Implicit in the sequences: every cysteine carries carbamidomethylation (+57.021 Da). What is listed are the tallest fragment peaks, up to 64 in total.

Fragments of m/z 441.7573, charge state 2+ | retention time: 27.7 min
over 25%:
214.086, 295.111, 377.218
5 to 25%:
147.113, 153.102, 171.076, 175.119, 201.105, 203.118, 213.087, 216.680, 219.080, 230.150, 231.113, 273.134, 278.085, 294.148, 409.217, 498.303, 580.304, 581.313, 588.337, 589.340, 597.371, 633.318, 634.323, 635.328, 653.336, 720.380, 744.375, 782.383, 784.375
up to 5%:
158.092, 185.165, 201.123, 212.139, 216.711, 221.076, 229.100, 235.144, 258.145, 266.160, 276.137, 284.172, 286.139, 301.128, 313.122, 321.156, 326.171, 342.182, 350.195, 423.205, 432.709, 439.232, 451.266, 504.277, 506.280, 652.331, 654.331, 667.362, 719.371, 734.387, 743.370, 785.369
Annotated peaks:
ion	m/z
y1	147.113
y2	284.172
y4	498.303
y5	597.371
b3	286.139
y2-18	266.160
a3	258.145
Top hit: GDIVTIHK
Match probability: 90%
Other contenders: none close
Molecular formula: C39H67N11O12; Calculated mass: 881.4971 Da; Error: +3.4 ppm; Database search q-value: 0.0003; Protein's organism: Bos taurus; Neutral mass: 881.500 Da

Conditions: This one is from Bos taurus. The sample: material: testes parenchyma. Protein cleavage by trypsin. Instrument: Q Exactive (fragmentation by HCD).